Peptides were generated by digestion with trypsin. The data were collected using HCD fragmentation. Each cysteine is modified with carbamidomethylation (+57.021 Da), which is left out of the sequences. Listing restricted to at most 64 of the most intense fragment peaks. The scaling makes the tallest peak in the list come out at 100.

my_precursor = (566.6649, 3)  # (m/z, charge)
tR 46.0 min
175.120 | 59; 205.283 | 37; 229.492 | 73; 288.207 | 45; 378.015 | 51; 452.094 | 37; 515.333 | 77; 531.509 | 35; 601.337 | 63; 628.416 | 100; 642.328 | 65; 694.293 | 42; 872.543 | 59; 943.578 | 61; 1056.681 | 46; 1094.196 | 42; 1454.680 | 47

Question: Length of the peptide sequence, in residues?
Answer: 14 residues long.

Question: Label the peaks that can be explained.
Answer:
mz,ion
175.12,y1+ +R
288.21,y2+ +I
515.33,y4+ +NI
628.42,y5+ +L
872.54,y7+ +PF
943.58,y8+ +A
642.33,b5+

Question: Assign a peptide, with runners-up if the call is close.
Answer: LDIYHIAPFLNIIR (0.99)